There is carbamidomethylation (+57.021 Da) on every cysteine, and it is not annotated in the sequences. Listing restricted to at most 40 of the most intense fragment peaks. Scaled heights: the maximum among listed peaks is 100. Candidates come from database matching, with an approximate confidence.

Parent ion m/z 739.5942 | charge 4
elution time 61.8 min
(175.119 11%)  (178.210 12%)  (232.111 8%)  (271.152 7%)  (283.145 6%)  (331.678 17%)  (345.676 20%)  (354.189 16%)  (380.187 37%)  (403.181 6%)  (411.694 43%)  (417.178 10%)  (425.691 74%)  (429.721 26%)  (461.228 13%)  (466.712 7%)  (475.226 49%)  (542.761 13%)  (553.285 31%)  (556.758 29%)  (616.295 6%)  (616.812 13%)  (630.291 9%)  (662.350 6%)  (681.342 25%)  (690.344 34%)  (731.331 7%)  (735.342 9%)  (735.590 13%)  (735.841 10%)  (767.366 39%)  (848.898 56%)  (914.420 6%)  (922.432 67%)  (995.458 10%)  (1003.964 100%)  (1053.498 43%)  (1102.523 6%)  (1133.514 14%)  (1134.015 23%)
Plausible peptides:
#1 NRPANHCVYFYGDEISFSCHGIRR (prob. 90%)
PTMs: only the fixed ones; Elemental formula: C128H187N41O37S2; Calculated mass: 2954.3453 Da; Cleavages seen: 10 of 23; Precursor neutral mass: 2954.348 Da
Peak assignments: y1 175.119, b2 271.152, b6++ 345.676, b7-NH3++ 417.178, b7++ 425.691, b8-NH3++ 466.712, b8++ 475.226, b5 553.285, b9++ 556.758, b10++ 630.291, a6 662.350, y11++ 681.342, b6 690.344, b12-H2O++ 731.331, prec-NH3++++ 735.342, prec-NH3++++ M+1 735.590, prec-NH3++++ M+2 735.841, y13++ 767.366, y14++ 848.898, y15++ 922.432, y16-NH3++ 995.458, y16++ 1003.964, y17++ 1053.498, y9-NH3 1102.523, y18++ 1133.514, y18++ M+1 1134.015

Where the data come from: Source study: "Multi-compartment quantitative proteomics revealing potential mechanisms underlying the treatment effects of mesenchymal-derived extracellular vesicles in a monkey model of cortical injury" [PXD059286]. Taxonomy: Macaca mulatta. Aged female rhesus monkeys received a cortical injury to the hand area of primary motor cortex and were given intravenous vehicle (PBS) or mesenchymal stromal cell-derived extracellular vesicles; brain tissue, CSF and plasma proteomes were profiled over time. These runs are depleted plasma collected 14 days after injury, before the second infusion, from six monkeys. Conditions of this sample: material: depleted plasma; health: cortical injury of primary motor cortex; time: 14 days after injury (before second infusion). Digested with trypsin. Data were collected with HCD fragmentation on Orbitrap Fusion Lumos.